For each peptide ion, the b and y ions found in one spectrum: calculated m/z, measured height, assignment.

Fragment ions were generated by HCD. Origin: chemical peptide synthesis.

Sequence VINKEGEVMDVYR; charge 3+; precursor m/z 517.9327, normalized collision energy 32
{175.119, 220} [y1]
{213.160, 240} [b2]
{327.203, 40} [b3]
{338.182, 230} [y2]
{342.163, 60} [y5^2]
{385.706, 40} [b7^2]
{437.251, 549} [y3]
{455.298, 30} [b4]
{552.278, 999} [y4]
{584.340, 40} [b5]
{613.298, 260} [y10^2]
{641.362, 30} [b6]
{670.319, 380} [y11^2]
{683.318, 759} [y5]
{726.861, 140} [y12^2]
{770.404, 280} [b7]
{782.387, 200} [y6]
{869.473, 100} [b8]
{911.429, 50} [y7]
{968.451, 400} [y8]
{1097.493, 360} [y9]
{1225.588, 20} [y10]

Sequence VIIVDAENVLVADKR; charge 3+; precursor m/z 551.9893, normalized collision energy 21
{213.160, 250} [b2]
{303.214, 20} [y2]
{326.244, 50} [b3]
{425.312, 10} [b4]
{557.814, 20} [y10^2]
{615.328, 150} [y11^2]
{664.862, 300} [y12^2]
{721.404, 999} [y13^2]
{777.946, 40} [y14^2]

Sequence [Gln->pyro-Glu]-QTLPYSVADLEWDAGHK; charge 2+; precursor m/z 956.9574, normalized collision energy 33
{147.113, 150} [y1]
{284.172, 509} [y2]
{326.171, 230} [b3]
{341.193, 559} [y3]
{412.230, 999} [y4]
{423.224, 859} [b4]
{527.257, 639} [y5]
{586.287, 380} [b5]
{673.319, 170} [b6]
{713.337, 629} [y6]
{794.376, 100} [y14^2]
{842.379, 450} [y7]
{955.463, 400} [y8]
{1070.490, 450} [y9]
{1141.527, 929} [y10]
{1240.596, 250} [y11]
{1327.628, 460} [y12]

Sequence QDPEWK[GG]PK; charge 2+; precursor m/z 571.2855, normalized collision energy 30
{147.113, 60} [y1]
{244.093, 330} [b2]
{244.166, 440} [y2]
{449.743, 999} [y6^2]
{486.303, 370} [y3]
{507.256, 40} [y7^2]
{672.383, 390} [y4]
{801.425, 180} [y5]
{898.478, 979} [y6]
{1013.505, 60} [y7]

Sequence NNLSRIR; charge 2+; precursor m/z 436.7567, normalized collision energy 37
{175.119, 999} [y1]
{229.093, 539} [b2]
{288.203, 270} [y2]
{322.714, 140} [y5^2]
{379.735, 200} [y6^2]
{531.336, 120} [y4]
{585.310, 250} [b5]
{644.420, 150} [y5]

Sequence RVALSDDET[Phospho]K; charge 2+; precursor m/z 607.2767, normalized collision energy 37
{147.113, 200} [y1]
{256.177, 30} [b2]
{327.214, 70} [b3]
{440.298, 150} [b4]
{527.330, 80} [b5]
{642.357, 500} [b6]
{757.384, 999} [b7]
{886.427, 410} [b8]

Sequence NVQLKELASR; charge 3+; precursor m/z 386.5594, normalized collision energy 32
{167.098, 30} [y3^2]
{175.119, 529} [y1]
{214.119, 120} [b2]
{223.640, 30} [y4^2]
{262.151, 420} [y2]
{333.188, 999} [y3]
{342.177, 70} [b3]
{352.208, 250} [y6^2]
{408.751, 110} [y7^2]
{446.272, 869} [y4]
{455.261, 170} [b4]
{472.780, 20} [y8^2]
{522.314, 50} [y9^2]
{575.315, 979} [y5]
{703.410, 549} [y6]
{712.399, 20} [b6]
{816.494, 170} [y7]